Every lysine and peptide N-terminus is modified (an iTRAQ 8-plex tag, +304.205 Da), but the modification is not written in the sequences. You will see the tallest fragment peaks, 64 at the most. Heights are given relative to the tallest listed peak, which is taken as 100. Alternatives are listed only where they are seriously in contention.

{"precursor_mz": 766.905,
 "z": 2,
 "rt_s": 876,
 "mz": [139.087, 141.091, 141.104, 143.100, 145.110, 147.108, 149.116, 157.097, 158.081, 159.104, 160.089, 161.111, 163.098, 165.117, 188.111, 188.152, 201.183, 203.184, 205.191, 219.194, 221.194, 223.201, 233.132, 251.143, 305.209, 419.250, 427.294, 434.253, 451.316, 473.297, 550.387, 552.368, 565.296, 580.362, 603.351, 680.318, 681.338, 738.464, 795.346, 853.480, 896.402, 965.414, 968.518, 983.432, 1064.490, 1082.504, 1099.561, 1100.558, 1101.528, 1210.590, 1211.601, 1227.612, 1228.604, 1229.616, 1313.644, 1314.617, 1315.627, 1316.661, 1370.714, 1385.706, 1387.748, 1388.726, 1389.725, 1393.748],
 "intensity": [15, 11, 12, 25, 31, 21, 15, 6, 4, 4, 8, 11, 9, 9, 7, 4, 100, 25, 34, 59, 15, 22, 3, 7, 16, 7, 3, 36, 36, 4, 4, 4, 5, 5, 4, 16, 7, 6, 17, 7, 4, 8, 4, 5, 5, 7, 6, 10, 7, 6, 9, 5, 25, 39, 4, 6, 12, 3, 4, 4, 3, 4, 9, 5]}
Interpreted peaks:
mz,ion
451.316,y1
550.387,y2
738.464,y4
853.480,y5
968.518,y6
1099.561,y7
434.253,b1
565.296,b2
680.318,b3
795.346,b4
896.402,b5
983.432,b6
1082.504,b7
965.414,b6-H2O
1064.490,b7-H2O
Suggested sequence: EMDDTSVK - 0.99
Chemical formula: C50[13C]14H109N15[15N]2O23S | Bonds covered: 7 of 7 | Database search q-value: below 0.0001 | Protein: Microtubule-associated protein 1Ab (A0A3Q1EYE7) | Location: 1899-1906 | Neutral mass: 1531.795 Da | Stretches of unproven order: none

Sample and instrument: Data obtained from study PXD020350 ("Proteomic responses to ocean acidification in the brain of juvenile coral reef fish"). Taxonomy: Acanthochromis polyacanthus. Conditions of this sample: material: whole brain; time: juvenile, 5 weeks old; extract: protein, tryptic peptides, SCX fractionated; mixed channels: control and elevated CO2 (short-term, long-term, inter-generational) for sensitive and tolerant parental phenotypes. The protein sample was treated with trypsin for digestion. These spectra were measured on Q Exactive HF.